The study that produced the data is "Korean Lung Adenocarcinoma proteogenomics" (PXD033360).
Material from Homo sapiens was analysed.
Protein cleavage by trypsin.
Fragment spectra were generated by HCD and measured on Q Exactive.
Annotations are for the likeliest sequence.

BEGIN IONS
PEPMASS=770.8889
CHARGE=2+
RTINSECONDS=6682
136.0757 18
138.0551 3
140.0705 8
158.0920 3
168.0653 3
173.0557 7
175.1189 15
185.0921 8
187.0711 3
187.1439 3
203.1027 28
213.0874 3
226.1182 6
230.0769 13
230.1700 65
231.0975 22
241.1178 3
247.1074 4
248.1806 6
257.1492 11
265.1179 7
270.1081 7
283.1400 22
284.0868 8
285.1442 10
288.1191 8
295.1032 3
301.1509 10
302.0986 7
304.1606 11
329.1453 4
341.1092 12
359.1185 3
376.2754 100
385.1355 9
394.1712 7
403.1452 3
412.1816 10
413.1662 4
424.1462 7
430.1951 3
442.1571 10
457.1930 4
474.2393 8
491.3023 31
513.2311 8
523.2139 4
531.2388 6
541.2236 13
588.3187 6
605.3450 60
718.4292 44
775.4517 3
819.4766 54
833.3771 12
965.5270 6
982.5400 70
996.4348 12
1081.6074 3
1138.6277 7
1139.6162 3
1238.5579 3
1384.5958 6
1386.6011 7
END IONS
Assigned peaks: y1+ 376.2754, y6+ 982.5400, tag ion 230.1700, y3+ 605.3450, y5+ 819.4766, y4+ 718.4292, y2+ 491.3023, a2+ 203.1027, b2+ 231.0975, immonium Y 136.0757, b6-H2O+ 541.2236, int ND 230.0769, b5-H2O+ 442.1571, b4-H2O+ 385.1355, b3+ 288.1191, int EGD-H2O 284.0868, int GD 173.0557, b3-H2O+ 270.1081, y8+ 1138.6277, int YT 265.1179, int EGD 302.0986, y3-NH3+ 588.3187, int YT-H2O 247.1074, int GDGV 329.1453, b4+ 403.1452, b2-H2O+ 213.0874, int EG 187.0711, y7+ 1081.6074, int EGDG 359.1185
Top hit: TEGDGVYTLNDK[+229.1629]
Certainty: very strong, 99%
Molecular formula: C63[13C]4H106N15[15N]O25; Theoretical neutral mass: 1539.7620 Da; Mass error: +0.8 ppm; Share of listed intensity explained: 71%; Measured neutral mass: 1539.763 Da; Stretches of unproven order: T1-E2